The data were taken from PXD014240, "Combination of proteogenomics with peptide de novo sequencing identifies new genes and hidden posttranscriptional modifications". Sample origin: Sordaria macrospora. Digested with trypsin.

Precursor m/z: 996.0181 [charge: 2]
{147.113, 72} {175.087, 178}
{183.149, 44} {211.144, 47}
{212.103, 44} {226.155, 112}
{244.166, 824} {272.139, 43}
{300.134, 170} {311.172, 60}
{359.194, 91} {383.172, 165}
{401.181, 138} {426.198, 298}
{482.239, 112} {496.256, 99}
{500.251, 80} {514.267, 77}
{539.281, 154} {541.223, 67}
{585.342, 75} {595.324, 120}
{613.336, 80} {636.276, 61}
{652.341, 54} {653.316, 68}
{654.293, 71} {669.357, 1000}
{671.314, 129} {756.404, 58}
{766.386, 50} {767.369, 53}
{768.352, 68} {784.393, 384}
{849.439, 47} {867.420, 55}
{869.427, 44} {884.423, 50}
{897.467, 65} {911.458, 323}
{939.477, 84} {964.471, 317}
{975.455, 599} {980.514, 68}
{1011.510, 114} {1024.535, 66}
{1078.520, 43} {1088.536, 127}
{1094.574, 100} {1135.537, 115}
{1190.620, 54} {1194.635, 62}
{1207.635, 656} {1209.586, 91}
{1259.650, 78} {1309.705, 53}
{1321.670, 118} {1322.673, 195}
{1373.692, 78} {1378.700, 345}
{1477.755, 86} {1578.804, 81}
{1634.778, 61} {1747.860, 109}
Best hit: IPW[Oxidation]TVGNPVNIDPNVDPK
Match confidence: 90%
Mods: oxidation on W3; Calculated mass: 1990.0160 Da; Mass error: +2.8 ppm; Matched intensity: 70%; Bonds covered: 14 of 17
Interpreted peaks: [(147.11, "y1"), (183.15, "a2"), (211.14, "b2"), (212.10, "int(NP)"), (226.16, "y2-H2O"), (244.17, "y2"), (272.14, "int(PW[Oxidation]-CO)"), (300.13, "int(PW[Oxidation])"), (311.17, "int(NPV)"), (359.19, "y3"), (383.17, "int(PW[Oxidation]T-H2O)"), (401.18, "int(PW[Oxidation]T)"), (426.20, "int(DPNV)"), (496.26, "b4-H2O"), (500.25, "int(PW[Oxidation]TV)"), (514.27, "b4"), (539.28, "int(PVNID)"), (585.34, "a5"), (595.32, "b5-H2O"), (613.34, "b5"), (652.34, "b6-H2O"), (669.36, "y6"), (671.31, "int(PW[Oxidation]TVGN)"), (756.40, "a7"), (766.39, "b7-H2O"), (767.37, "b7-NH3"), (784.39, "b7"), (897.47, "y8"), (939.48, "y17++"), (980.51, "b9"), (1011.51, "y9"), (1094.57, "b10"), (1190.62, "b11-NH3"), (1207.64, "b11"), (1321.67, "y12"), (1322.67, "b12"), (1378.70, "y13"), (1477.76, "y14"), (1578.80, "y15"), (1747.86, "b16")]